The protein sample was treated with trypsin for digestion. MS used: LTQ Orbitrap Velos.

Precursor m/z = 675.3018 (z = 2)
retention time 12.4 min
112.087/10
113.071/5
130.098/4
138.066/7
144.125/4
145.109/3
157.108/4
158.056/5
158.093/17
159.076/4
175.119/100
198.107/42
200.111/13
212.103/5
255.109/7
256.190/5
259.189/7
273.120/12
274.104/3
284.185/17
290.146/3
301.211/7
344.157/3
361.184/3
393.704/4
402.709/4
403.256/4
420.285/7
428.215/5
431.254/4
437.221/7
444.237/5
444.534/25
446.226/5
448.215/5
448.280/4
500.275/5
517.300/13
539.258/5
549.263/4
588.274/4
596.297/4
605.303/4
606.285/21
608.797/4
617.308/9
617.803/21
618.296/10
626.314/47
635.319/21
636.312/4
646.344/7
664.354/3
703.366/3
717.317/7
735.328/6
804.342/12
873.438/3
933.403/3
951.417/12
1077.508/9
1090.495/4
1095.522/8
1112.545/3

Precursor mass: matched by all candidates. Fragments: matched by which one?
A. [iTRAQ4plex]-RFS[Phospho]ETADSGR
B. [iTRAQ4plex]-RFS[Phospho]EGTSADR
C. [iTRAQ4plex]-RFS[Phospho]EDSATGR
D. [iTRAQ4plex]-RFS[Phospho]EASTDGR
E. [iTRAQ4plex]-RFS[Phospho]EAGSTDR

Which one? B, [iTRAQ4plex]-RFS[Phospho]EGTSADR. In terms of matched b and y ions, the counts are 5 for A, 9 for B, 5 for C, 6 for D and 6 for E.

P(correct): 98%
Matched peaks: 112.087 [Imm-R-NH3] | 145.109 [whole tag] | 157.108 [y1-H2O] | 158.093 [y1-NH3] | 159.076 [int(GT)] | 175.119 [y1] | 273.120 [y2-NH3] | 274.104 [int(SAD)] | 290.146 [y2] | 301.211 [b1] | 344.157 [y3-NH3] | 361.184 [y3] | 402.709 [b6-H3PO4++] | 420.285 [a2] | 431.254 [b2-NH3] | 446.226 [b7-H3PO4++] | 448.215 [y4] | 448.280 [b2] | 517.300 [b3-H3PO4] | 539.258 [b9-H3PO4++] | 549.263 [y5] | 588.274 [y6-H2O] | 606.285 [y6] | 626.314 [precursor-H3PO4++] | 646.344 [b4-H3PO4] | 703.366 [b5-H3PO4] | 717.317 [y7-H2O] | 735.328 [y7] | 804.342 [y8-H3PO4] | 951.417 [y9-H3PO4] | 1077.508 [b9-H3PO4]